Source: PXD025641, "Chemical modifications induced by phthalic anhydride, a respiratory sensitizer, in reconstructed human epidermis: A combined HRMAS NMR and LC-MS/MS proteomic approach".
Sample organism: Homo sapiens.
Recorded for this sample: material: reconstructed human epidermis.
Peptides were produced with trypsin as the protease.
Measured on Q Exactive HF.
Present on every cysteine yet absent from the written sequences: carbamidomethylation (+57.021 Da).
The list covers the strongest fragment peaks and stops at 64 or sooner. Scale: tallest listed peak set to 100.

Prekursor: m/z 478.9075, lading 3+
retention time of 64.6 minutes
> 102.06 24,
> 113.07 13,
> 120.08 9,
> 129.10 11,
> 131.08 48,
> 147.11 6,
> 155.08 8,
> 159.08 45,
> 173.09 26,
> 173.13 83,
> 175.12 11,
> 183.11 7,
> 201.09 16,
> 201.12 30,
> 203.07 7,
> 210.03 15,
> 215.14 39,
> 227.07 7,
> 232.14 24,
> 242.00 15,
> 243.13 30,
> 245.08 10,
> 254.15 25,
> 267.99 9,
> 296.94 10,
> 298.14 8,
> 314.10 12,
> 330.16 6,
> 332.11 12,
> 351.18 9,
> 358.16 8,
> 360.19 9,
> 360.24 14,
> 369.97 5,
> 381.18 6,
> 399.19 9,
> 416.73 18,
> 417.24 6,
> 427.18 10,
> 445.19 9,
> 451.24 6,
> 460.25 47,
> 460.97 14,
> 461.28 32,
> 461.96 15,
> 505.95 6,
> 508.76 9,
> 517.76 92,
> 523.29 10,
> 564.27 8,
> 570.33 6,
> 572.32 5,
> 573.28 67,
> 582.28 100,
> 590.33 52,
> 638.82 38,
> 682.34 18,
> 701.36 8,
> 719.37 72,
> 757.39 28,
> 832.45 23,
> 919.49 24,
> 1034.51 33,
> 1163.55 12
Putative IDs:
1. ASLEN[+0.9840]SLEETKGR [very strong, 99%]
Modifications: deamidation on N5; Elemental formula: C58H99N17O25; Precursor error: +0.6 ppm; Bonds covered: 12 of 12; Order not fixed by the main ion series: none
Peak assignments: 175.12 = y1; 232.14 = y2; 360.24 = y3; 461.28 = y4; 590.33 = y5; 719.37 = y6; 360.19 = y6++; 832.45 = y7; 416.73 = y7++; 919.49 = y8; 460.25 = y8++; 1034.51 = y9; 517.76 = y9++; 1163.55 = y10; 582.28 = y10++; 638.82 = y11++; 682.34 = y12++; 159.08 = b2; 572.32 = y5-H2O; 701.36 = y6-H2O; 351.18 = y6-H2O++; 451.24 = y8-H2O++; 508.76 = y9-H2O++; 573.28 = y10-H2O++; 254.15 = b3-H2O; 131.08 = a2; 173.13 = int(SL-CO); 183.11 = int(SL-H2O); 201.12 = int(SL); 203.07 = int(N[+0.9840]S); 215.14 = int(LE-CO); 227.07 = int(EN[+0.9840]-H2O); 243.13 = int(LE); 245.08 = int(EN[+0.9840]); 314.10 = int(EN[+0.9840]S-H2O); 330.16 = int(SLE); 332.11 = int(EN[+0.9840]S); 358.16 = int(LEN[+0.9840]); 445.19 = int(SLEN[+0.9840]); 102.06 = Imm-E